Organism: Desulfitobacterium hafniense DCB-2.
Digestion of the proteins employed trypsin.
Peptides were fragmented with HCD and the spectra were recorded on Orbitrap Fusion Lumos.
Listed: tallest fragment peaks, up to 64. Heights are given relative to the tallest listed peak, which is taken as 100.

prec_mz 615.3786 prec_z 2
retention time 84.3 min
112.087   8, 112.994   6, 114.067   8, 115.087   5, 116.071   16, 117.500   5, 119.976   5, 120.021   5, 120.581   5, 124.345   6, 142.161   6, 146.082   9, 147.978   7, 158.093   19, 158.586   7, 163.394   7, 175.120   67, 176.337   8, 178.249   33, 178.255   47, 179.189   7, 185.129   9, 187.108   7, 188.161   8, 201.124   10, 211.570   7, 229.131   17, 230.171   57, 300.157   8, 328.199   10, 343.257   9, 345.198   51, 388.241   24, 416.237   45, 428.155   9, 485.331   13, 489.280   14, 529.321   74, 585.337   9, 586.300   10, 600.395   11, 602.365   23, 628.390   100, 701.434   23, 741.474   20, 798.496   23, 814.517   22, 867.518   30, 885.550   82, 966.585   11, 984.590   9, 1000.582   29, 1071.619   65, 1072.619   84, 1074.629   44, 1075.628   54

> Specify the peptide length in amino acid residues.
10 amino acid residues.

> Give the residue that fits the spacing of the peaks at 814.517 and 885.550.
That is a gap of 71.033, so it matches alanine (A) (residue mass 71.037).

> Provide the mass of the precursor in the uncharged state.
1228.743 Da, i.e. (m/z − 1.00728) × 2.

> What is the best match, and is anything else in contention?
(tmt)-DALVLGSVAR, 99%

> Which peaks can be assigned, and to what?
628.390 b4 | 885.550 y9 | 529.321 b3 | 175.120 y1 | 230.171 tag ion | 345.198 b1 | 416.237 b2 | 867.518 b7-18 | 388.241 a2 | 602.365 y6 | 701.434 y7 | 798.496 b6 | 814.517 y8 | 741.474 b5 | 158.093 y1-17 | 229.131 y2-17 | 489.280 y5 | 966.585 b8-18 | 600.395 a4 | 328.199 y3-17 | 984.590 b8 | 585.337 y6-17 | 185.129 internal AL | 112.087 immonium R-17 | 187.108 internal SV

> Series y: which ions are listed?
y1, y5, y6, y7, y8 and y9.

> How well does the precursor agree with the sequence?
Since the calculated m/z is 615.3744, the error works out to +6.8 ppm.

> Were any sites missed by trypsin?
None.